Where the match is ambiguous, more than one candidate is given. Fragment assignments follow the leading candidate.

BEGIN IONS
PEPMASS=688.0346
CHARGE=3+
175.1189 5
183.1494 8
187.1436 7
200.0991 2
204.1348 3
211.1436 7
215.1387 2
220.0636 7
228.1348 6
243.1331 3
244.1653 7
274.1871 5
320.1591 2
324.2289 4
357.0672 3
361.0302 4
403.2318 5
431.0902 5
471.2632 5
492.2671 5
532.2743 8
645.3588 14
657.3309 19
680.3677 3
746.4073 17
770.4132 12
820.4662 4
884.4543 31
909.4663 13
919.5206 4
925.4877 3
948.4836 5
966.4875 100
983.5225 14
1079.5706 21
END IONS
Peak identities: 175.1189 is y1, 274.1871 is y2, 403.2318 is y3, 532.2743 is y4, 645.3588 is y5, 746.4073 is y6, 909.4663 is y7, 966.4875 is y8, 1079.5706 is y9, 471.2632 is b4, 657.3309 is b6, 770.4132 is b7, 884.4543 is b8, 983.5225 is b9, 948.4836 is y8-H2O, 919.5206 is b9-CH4SO, 183.1494 is internal-PI-CO, 187.1436 is internal-TL-CO, 211.1436 is internal-PI, 215.1387 is internal-TL, 228.1348 is internal-IN, 243.1331 is internal-EI, 324.2289 is internal-PIL
Proposed peptide: M[Oxidation]PILGEINVIGYTLEEVR, 99%
Modified residues: oxidation on M1 | Calculated monoisotopic mass: 2061.0816 Da | Explained intensity: 86% | Bonds covered: 13 of 17 | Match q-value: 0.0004 | Order not fixed by the main ion series: M1-L4, G5-E6

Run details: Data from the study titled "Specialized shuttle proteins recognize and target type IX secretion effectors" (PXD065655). Material from Flavobacterium johnsoniae was analysed. Sample conditions: strain: CJ1827 (streptomycin-resistant derivative of ATCC 17061); material: cell lysate; medium: Casitone Yeast Extract (CYE); extract: anti-GFP co-immunoprecipitation after DSSO cross-linking. The protease used was trypsin. Acquired on Q Exactive Plus. Multiply charged fragments may be listed at their singly charged m/z, since the data were charge-deconvoluted.